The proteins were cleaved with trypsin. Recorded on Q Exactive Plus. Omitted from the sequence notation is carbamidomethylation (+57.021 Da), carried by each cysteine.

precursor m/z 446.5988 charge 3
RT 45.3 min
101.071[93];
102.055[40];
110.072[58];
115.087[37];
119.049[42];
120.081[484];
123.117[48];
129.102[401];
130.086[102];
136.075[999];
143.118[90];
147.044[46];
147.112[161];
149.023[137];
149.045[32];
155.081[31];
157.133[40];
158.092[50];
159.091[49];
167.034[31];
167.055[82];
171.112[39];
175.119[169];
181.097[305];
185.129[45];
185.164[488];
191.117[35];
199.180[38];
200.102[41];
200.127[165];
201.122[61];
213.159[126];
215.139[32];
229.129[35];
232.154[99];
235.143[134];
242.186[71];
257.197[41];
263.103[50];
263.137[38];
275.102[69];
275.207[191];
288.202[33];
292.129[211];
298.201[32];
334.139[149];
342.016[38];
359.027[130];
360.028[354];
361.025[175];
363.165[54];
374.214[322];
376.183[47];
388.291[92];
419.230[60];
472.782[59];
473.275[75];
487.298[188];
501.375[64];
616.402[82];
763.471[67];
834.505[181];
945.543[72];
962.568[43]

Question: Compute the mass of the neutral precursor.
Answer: 1336.775 Da; that is (m/z − 1.00728) times 3.

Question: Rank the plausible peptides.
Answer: IVYQAFDIIKK
Reliability: 99%

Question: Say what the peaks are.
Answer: 101.071: immonium Q | 120.081: immonium F | 129.102: y(1)-H2O | 130.086: y(1)-NH3 | 136.075: immonium Y | 147.112: y(1) | 185.164: a(2) | 200.102: QA internal | 213.159: b(2) | 235.143: VY-CO internal | 242.186: IK internal | 257.197: y(2)-H2O | 263.103: FD internal | 263.137: VY internal | 275.207: y(2) | 292.129: YQ internal | 334.139: AFD internal | 363.165: YQA internal | 376.183: FDI internal | 388.291: y(3) | 472.782: y(8)-H2O++ | 473.275: y(8)-NH3++ | 501.375: y(4) | 616.402: y(5) | 763.471: y(6) | 834.505: y(7) | 945.543: y(8)-NH3 | 962.568: y(8)

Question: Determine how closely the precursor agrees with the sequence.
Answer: The m/z calculates to 446.5991, so the error is -0.7 ppm.

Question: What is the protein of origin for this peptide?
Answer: Small ribosomal subunit protein uS7c (rps7, A0T0K5), residues 42 to 52.